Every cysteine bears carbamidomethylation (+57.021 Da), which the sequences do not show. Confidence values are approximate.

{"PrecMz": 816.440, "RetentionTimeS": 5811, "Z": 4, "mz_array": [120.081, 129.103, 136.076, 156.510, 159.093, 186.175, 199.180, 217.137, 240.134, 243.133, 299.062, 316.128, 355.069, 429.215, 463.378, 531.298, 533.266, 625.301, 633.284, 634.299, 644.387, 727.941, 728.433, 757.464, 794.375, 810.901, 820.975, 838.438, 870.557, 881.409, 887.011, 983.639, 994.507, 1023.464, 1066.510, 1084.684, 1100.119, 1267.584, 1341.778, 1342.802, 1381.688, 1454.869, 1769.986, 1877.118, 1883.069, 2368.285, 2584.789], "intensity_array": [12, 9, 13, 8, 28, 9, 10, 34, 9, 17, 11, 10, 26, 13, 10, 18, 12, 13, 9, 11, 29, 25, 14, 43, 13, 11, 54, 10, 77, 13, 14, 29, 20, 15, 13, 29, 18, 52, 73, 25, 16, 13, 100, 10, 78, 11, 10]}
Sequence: MIEKYESLASDLLEWIEQTIIILNNRK
Confidence in the match: 99%
Formula: C147H240N36O45S
Calculated mass: 3261.7319 Da
Matched intensity: 75%
Taxon: Homo sapiens
Fragment assignments:
y4	531.298
y5	644.387
y6	757.464
y7	870.557
y8	983.639
y9	1084.684
y11	1341.778
y12	1454.869
y12++	727.941
y13++	820.975
y14	1769.986
y15	1883.069
b6	794.375
b7	881.409
b8	994.507
b9++	533.266
b11	1267.584
b11++	634.299
y1-H2O	129.103
b11-H2O++	625.301
a2	217.137
internal IE	243.133
internal EW	316.128
internal LEW	429.215
Y immonium	136.076
W immonium	159.093

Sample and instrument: Material from Homo sapiens was analysed. The sample: material: laser-microdissected glomeruli (FFPE kidney biopsy). Digest: trypsin.